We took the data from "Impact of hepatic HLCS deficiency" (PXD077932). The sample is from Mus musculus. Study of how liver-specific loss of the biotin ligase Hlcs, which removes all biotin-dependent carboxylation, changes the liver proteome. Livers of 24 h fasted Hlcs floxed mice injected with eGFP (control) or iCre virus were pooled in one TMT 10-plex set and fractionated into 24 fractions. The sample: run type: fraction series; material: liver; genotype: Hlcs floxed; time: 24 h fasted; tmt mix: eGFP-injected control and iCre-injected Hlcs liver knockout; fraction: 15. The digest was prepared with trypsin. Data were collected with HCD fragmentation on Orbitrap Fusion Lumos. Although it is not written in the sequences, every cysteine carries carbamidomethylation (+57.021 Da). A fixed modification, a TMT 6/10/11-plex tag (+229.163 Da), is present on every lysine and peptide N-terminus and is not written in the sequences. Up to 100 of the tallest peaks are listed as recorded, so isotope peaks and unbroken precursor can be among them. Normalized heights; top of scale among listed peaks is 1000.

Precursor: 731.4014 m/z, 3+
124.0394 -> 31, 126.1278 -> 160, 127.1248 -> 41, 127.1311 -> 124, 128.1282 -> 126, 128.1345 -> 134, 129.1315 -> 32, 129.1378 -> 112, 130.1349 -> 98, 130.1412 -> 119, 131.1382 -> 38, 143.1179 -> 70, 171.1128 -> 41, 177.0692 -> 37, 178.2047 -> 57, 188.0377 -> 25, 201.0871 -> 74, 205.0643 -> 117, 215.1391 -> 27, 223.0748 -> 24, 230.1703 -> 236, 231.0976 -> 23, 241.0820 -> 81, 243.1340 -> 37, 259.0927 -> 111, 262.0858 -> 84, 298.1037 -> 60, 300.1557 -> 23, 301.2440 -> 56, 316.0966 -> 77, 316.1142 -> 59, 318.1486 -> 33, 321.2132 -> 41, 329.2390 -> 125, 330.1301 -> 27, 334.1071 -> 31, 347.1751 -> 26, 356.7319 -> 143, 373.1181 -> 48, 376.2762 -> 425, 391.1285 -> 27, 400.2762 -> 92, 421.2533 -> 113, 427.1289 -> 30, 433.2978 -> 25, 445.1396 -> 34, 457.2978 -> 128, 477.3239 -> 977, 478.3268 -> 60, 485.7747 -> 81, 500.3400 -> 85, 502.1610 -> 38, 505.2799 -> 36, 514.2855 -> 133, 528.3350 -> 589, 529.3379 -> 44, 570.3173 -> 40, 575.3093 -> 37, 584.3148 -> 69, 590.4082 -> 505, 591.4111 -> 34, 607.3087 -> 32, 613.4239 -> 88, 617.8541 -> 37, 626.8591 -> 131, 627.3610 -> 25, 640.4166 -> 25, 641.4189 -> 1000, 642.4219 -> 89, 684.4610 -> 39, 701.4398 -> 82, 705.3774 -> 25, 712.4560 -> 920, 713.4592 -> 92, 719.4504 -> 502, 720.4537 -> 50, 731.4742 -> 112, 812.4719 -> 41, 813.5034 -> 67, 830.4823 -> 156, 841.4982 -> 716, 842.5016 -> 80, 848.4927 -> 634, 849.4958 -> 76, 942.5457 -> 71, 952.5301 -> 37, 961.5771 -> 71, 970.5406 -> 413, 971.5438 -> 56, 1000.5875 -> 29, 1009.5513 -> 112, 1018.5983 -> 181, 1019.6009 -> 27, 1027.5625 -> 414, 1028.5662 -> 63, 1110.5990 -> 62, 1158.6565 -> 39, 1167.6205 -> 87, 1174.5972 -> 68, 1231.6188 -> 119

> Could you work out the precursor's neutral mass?
From (m/z − 1.00728) × 3 we get 2191.182 Da.

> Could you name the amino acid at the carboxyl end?
Lysine, symbol K.

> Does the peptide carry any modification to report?
Modified: yes (oxidation on M10).

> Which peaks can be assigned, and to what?
376.2762 y1 +K; 477.3239 y2 +T; 590.4082 y3 +I; 719.4504 y4 +E; 848.4927 y5 +E; 961.5771 y6 +L; 1018.5983 y7 +G; 329.2390 b1 +V; 400.2762 b2 +A; 457.2978 b3 +G; 528.3350 b4 +A; 641.4189 b5 +L; 712.4560 b6 +A; 841.4982 b7 +E; 970.5406 b8 +E; 1027.5625 b9 +G; 1174.5972 b10 +M(+15.99); 1231.6188 b11 +G; 701.4398 y4-18; 830.4823 y5-18; 1000.5875 y7-18; 1158.6565 y9-64; 952.5301 b8-18; 1009.5513 b9-18; 1110.5990 b10-64; 1167.6205 b11-64; 301.2440 a1; 500.3400 a4; 613.4239 a5; 684.4610 a6; 813.5034 a7; 942.5457 a8; 143.1179 internal-GL-28; 171.1128 internal-GL; 177.0692 internal-GM(+15.99)-28; 201.0871 internal-AE; 205.0643 internal-GM(+15.99); 215.1391 internal-IT; 231.0976 internal-EE-28; 241.0820 internal-EE-18; 243.1340 internal-LE; 259.0927 internal-EE; 262.0858 internal-GM(+15.99)G; 298.1037 internal-EEG-18; 300.1557 internal-GLE; 316.0966 internal-EGM(+15.99)-18; 316.1142 internal-EEG; 318.1486 internal-M(+15.99)GL; 330.1301 internal-AEE; 334.1071 internal-EGM(+15.99); 391.1285 internal-EGM(+15.99)G; 230.1703 tag ion; 126.1278 tag reporter; 127.1248 tag reporter; 127.1311 tag reporter; 128.1282 tag reporter; 128.1345 tag reporter; 129.1315 tag reporter; 129.1378 tag reporter; 130.1349 tag reporter; 130.1412 tag reporter; 131.1382 tag reporter; 478.3268 y2 iso1; 529.3379 b4 iso1; 591.4111 y3 iso1; 642.4219 b5 iso1; 713.4592 b6 iso1; 720.4537 y4 iso1; 842.5016 b7 iso1; 849.4958 y5 iso1; 971.5438 b8 iso1; 1019.6009 y7 iso1; 1028.5662 b9 iso1

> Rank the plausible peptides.
  VAGALAEEGM(+15.99)GLEEITK: high

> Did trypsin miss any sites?
The peptide contains none.

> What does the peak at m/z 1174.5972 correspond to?
That's b10 at m/z 1174.5972, in other words the first 10 residues (VAGALAEEGM), charge 1+.

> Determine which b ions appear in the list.
b1, b2, b3, b4, b5, b6, b7, b8, b9, b10 and b11.